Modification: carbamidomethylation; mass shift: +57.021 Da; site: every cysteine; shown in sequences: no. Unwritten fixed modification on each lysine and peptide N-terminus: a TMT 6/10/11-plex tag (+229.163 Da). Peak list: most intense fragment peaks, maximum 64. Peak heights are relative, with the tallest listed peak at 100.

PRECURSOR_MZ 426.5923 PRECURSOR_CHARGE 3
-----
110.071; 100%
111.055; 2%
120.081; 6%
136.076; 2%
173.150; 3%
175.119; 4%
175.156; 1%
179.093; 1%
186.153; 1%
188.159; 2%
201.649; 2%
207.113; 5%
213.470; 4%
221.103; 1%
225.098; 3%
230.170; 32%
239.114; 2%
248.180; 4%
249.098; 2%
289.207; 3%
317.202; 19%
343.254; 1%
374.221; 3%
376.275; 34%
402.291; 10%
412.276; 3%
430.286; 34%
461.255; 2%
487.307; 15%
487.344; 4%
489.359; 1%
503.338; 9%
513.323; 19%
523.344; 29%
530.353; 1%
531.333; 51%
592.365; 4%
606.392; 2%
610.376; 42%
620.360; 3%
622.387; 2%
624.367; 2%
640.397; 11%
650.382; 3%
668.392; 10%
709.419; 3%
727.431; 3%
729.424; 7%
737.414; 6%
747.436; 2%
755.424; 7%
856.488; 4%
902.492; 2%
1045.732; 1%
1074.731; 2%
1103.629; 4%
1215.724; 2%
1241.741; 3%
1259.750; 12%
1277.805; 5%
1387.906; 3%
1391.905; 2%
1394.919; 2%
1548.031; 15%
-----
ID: SITHSFK (uncertain); SLTHSFK (uncertain)
Mass alone cannot separate the I and L versions.
Precursor neutral mass: 1276.755 Da
Matched peaks (top candidate): 110.071 = imm. H, 120.081 = imm. F, 221.103 = internal TH-18, 225.098 = internal HS, 230.170 = intact tag, 239.114 = internal TH, 289.207 = a_1, 317.202 = b_1, 374.221 = y_4(2+), 376.275 = y_1, 402.291 = a_2, 412.276 = b_2-18, 430.286 = b_2, 503.338 = a_3, 513.323 = b_3-18, 523.344 = y_2, 531.333 = b_3, 592.365 = y_3-18, 610.376 = y_3, 640.397 = a_4, 650.382 = b_4-18, 668.392 = b_4, 727.431 = a_5, 729.424 = y_4-18, 737.414 = b_5-18, 747.436 = y_4, 755.424 = b_5, 902.492 = b_6

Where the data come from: Sample from Homo sapiens. Recorded for this sample: material: esophageal biopsy; multiplexed: Barrett's esophagus, paired adjacent normal and non-Barrett's control biopsies. Digestion enzyme: trypsin. Source instrument: Q Exactive HF-X. Fragment peaks have been charge-reduced to 1+ wherever their charge could be determined.